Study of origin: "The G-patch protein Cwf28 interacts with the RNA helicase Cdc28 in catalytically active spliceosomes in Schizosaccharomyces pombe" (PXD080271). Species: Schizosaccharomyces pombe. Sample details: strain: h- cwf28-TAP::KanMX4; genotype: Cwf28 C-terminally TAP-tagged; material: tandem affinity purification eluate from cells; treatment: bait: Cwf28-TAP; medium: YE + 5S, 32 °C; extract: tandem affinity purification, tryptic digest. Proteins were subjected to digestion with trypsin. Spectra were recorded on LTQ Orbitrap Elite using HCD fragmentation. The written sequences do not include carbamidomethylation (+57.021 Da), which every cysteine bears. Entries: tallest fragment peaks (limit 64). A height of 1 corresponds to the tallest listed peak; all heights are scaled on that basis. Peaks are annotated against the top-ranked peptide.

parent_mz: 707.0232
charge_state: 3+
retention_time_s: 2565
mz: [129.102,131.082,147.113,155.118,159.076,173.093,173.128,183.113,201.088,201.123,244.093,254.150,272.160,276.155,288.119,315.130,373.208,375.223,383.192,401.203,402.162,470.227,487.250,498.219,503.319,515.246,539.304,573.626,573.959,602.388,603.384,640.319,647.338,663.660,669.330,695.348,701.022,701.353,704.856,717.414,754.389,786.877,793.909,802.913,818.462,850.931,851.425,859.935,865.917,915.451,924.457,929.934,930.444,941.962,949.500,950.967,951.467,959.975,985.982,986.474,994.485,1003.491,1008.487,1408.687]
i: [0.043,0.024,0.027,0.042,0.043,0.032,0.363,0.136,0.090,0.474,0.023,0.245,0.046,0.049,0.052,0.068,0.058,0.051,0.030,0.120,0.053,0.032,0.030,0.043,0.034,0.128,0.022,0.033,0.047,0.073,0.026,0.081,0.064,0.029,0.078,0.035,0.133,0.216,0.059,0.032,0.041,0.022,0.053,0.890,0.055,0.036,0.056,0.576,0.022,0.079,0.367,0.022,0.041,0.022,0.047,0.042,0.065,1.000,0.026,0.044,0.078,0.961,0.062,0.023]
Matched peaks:
- 147.113: y1 +K
- 276.155: y2 +E
- 375.223: y3 +V
- 503.319: y4 +K
- 602.388: y5 +V
- 717.414: y6 +D
- 818.462: y7 +T
- 949.500: y8 +M
- 539.304: y9^2+ +K
- 647.338: y11^2+ +TD
- 1408.687: y12 +D
- 704.856: y12^2+
- 754.389: y13^2+ +V
- 802.913: y14^2+ +P
- 859.935: y15^2+ +N
- 924.457: y16^2+ +E
- 959.975: y17^2+ +A
- 640.319: y17^3+
- 1003.491: y18^2+ +S
- 669.330: y18^3+
- 201.123: b2 +LS
- 272.160: b3 +A
- 401.203: b4 +E
- 515.246: b5 +N
- 129.102: y1-H2O
- 793.909: y14-H2O^2+
- 850.931: y15-H2O^2+
- 851.425: y15-NH3^2+
- 915.451: y16-H2O^2+
- 950.967: y17-H2O^2+
- 951.467: y17-NH3^2+
- 994.485: y18-H2O^2+
- 183.113: b2-H2O
- 254.150: b3-H2O
- 383.192: b4-H2O
- 498.219: b5-NH3
- 173.128: a2
- 373.208: a4
- 487.250: a5
- 701.022: precursor-H2O^3+
- 701.353: precursor-NH3^3+
- 131.082: internal SA-CO
- 159.076: internal SA
- 173.093: internal AE-CO
- 201.088: internal AE
- 244.093: internal EN
- 288.119: internal SAE
- 315.130: internal AEN
- 402.162: internal SAEN
Shortlist: {"LSAENPVDTDKMTDVKVEK": 0.99}
Modifications: none; Formula: C89H151N23O34S; Calculated monoisotopic mass: 2118.0515 Da; Precursor mass error: -1.7 ppm; Cleavages seen: 17 of 18; Protein match: Pre-mRNA-splicing factor ATP-dependent RNA helicase-like protein cdc28 (cdc28, Q10752); Position in protein: 391-409; Protein's organism: Schizosaccharomyces pombe; Measured neutral mass: 2118.048 Da; Stretches of unproven order: T9-D10